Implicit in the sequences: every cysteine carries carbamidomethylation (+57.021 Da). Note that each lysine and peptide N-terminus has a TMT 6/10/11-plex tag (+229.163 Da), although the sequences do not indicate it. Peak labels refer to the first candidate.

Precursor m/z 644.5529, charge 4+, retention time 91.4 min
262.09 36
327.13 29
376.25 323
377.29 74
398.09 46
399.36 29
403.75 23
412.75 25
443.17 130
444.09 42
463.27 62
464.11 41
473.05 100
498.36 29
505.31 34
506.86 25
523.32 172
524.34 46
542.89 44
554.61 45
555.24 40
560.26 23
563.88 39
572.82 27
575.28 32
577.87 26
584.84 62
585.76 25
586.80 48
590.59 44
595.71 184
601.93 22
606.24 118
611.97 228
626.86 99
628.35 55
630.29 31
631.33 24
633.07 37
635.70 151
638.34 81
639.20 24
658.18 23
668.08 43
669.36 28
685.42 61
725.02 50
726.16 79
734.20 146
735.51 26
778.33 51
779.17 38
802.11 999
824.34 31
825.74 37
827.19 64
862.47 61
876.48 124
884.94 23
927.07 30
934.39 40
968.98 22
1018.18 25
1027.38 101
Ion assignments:
m/z 376.25: y1
m/z 377.29: y1 isotope
m/z 443.17: b2
m/z 444.09: b2 isotope
m/z 523.32: y2
m/z 524.34: y2 isotope
m/z 611.97: y9-H3PO4++
m/z 638.34: y3
m/z 639.20: y3 isotope
m/z 824.34: y5
m/z 876.48: b13++
m/z 1027.38: b16++
Shortlist:
- NVPQEESLEDS(ph)DVDADFK (moderate)
- NVPQEES(ph)LEDSDVDADFK (very low)
Too few site-determining ions to place the modification firmly.
Protein: Importin subunit alpha-4 (Kpna3, O35344)
Protein's organism: Mus musculus
Neutral mass: 2574.182 Da

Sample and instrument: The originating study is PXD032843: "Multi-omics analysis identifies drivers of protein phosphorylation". The sample is from Mus musculus. The peptides result from digestion with trypsin. Note that fragmentation was by CID. MS2 resolution: low (0.5 m/z tolerance).